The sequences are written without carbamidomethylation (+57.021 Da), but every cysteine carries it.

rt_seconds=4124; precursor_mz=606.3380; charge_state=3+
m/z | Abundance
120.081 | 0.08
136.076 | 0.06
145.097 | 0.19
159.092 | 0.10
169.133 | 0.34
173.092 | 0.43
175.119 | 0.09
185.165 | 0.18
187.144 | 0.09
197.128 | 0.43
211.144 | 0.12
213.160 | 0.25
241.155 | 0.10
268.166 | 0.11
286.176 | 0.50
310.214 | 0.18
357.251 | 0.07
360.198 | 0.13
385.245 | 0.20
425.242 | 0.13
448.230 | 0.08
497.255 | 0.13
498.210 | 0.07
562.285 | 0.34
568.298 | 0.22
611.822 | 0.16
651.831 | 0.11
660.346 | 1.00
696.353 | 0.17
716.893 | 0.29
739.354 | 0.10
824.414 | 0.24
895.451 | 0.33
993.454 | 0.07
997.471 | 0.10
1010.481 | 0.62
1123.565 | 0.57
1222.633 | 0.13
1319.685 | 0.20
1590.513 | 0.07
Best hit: TALVLPVIDAQQAHANR
P(correct): 99%
Elemental formula: C79H133N25O24
Monoisotopic mass: 1815.9955 Da
Error: -1.8 ppm
Matched intensity: 91%
Backbone bonds with an ion: 14 of 16
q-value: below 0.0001
Order not fixed by the main ion series: T1-A2, A15-N16
Ion assignments: [(175.119, "y1"), (360.198, "y3"), (497.255, "y4"), (568.298, "y5"), (696.353, "y6"), (824.414, "y7"), (895.451, "y8"), (448.230, "y8^2"), (1010.481, "y9"), (1123.565, "y10"), (562.285, "y10^2"), (1222.633, "y11"), (611.822, "y11^2"), (1319.685, "y12"), (660.346, "y12^2"), (716.893, "y13^2"), (173.092, "b2"), (286.176, "b3"), (385.245, "b4"), (993.454, "y9-NH3"), (651.831, "y12-NH3^2"), (268.166, "b3-H2O"), (145.097, "a2"), (357.251, "a4"), (169.133, "PV-CO internal"), (185.165, "LV-CO internal"), (197.128, "PV internal"), (211.144, "LP internal"), (213.160, "LV internal"), (310.214, "VLP internal"), (425.242, "PVID internal")]

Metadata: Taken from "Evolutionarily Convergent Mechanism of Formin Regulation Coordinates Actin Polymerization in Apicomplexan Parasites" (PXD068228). The sample under study is from Toxoplasma gondii ME49. Sample details: strain: ME49; extract: in-gel tryptic digest. Protein digestion was performed with trypsin. Spectra were acquired on Orbitrap Eclipse.